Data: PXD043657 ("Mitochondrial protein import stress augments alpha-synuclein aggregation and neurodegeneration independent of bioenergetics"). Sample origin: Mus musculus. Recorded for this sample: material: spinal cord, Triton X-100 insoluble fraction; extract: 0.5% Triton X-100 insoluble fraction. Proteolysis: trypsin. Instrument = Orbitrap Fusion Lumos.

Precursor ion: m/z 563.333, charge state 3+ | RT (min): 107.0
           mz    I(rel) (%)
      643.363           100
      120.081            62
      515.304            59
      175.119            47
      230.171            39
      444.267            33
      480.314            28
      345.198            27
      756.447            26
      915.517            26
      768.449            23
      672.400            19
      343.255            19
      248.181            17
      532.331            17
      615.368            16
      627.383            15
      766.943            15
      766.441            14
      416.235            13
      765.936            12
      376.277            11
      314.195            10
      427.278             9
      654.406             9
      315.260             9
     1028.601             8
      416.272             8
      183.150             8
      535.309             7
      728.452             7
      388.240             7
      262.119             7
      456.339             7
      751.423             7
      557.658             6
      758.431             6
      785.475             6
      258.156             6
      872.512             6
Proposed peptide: [TMT6plex]-DVAQIFNNILRR [0.99]
Modifications: a TMT 6/10/11-plex tag on the N-terminus | Elemental formula: C72[13C]4H127N22[15N]O20 | Theoretical neutral mass: 1686.9732 Da | Intensity explained: 71% | Cleavages seen: 7 of 11 | From protein: Calcium-binding protein 39 (Cab39, Q06138) | Location: 97-108 | Taxon: Mus musculus | Measured neutral mass: 1686.977 Da
Annotated peaks:
643.363 → b4
120.081 → imm F
515.304 → b3
175.119 → y1
230.171 → intact tag
444.267 → b2
345.198 → b1
756.447 → b5
915.517 → y7-NH3
768.449 → y6-NH3
672.400 → y11++
615.368 → a4
314.195 → y2-NH3
427.278 → y3-NH3
654.406 → y5-NH3
1028.601 → y8-NH3
416.272 → a2
728.452 → a5
262.119 → internal-FN
557.658 → prec-NH3+++
785.475 → y6